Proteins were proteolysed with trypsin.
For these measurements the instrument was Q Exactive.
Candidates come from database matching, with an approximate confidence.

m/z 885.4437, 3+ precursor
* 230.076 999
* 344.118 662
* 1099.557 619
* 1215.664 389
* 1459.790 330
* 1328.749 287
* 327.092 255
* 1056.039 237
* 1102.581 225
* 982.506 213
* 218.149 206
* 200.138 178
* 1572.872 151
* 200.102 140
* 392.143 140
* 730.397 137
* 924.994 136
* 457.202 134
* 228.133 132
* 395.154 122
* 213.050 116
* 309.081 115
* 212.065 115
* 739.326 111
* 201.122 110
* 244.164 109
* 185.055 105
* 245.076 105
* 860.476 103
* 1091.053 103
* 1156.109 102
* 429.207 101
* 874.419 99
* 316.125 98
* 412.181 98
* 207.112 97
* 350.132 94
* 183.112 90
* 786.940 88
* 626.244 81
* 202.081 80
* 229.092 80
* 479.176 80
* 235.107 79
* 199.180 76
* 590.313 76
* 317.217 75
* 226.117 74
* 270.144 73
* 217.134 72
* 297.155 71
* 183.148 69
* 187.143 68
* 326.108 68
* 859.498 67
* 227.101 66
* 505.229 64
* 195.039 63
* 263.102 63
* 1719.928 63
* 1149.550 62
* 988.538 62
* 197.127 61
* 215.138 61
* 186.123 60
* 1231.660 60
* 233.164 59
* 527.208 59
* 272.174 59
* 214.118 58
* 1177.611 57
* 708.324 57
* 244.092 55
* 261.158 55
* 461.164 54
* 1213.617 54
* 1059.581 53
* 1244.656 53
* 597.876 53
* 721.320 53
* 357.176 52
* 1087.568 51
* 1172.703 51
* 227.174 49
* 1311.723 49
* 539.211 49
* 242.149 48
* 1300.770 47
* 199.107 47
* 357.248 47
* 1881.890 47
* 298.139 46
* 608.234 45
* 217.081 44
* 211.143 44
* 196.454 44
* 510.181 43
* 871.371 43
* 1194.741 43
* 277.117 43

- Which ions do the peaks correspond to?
  218.149 → y2
317.217 → y3
590.313 → y6
859.498 → y8
988.538 → y9
1102.581 → y10
1215.664 → y11
1328.749 → y12
1459.790 → y13
730.397 → y13++
1572.872 → y14
786.940 → y14++
1719.928 → y15
860.476 → y15++
924.994 → y16++
982.506 → y17++
1056.039 → y18++
1099.557 → y19++
1156.109 → y20++
230.076 → b2
344.118 → b3
457.202 → b4
200.138 → y2-H2O
201.122 → y2-NH3
1311.723 → y12-NH3
1091.053 → y19-NH3++
212.065 → b2-H2O
213.050 → b2-NH3
326.108 → b3-H2O
327.092 → b3-NH3
527.208 → b5-NH3
202.081 → a2
316.125 → a3
429.207 → a4
199.180 → int IL-CO
207.112 → int SF-CO
217.081 → int SE
227.174 → int IL
228.133 → int NI
229.092 → int NN
233.164 → int FL-CO
235.107 → int SF
244.092 → int NE
245.076 → int DE
261.158 → int FL
263.102 → int FD
277.117 → int EF
350.132 → int SFD
357.176 → int LNE
392.143 → int FDE
479.176 → int SFDE
505.229 → int DEFL
539.211 → int FDEF

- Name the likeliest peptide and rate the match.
  DNNISFDEFLMILNELRGSEVAK (0.99)

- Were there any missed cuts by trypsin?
  The count is 1, after R17.

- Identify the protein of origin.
  Plastin-3 (PLS3, A0A671X3K8), residues 65 to 87.